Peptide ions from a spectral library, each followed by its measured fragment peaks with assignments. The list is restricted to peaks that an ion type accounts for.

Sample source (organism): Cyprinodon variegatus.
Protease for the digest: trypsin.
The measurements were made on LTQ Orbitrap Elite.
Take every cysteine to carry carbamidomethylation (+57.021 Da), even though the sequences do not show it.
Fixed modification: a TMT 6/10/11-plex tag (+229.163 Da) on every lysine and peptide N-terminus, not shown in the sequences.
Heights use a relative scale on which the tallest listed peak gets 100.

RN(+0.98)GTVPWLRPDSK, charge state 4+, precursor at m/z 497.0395
193.64: 26 = b1++
230.17: 38 = cleaved tag
376.28: 13 = y1
379.72: 11 = b5++
463.31: 17 = y2
501.30: 100 = b2
642.34: 7 = b4-NH3
675.38: 30 = y4
944.57: 16 = y6
1227.70: 63 = y8
1484.84: 27 = y11
Match probability: 99%

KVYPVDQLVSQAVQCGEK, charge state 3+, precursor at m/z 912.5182
230.17: 41 = cleaved tag
376.28: 11 = y1
523.34: 7 = b5++
562.34: 11 = y3
587.43: 8 = b1
686.50: 8 = b2
722.37: 15 = y4
849.56: 46 = b3
850.43: 11 = y5
949.49: 7 = y6
1020.53: 6 = y7
1160.71: 100 = b6
1260.77: 14 = a7
1288.77: 87 = b7
1401.85: 25 = b8
Match probability: 99%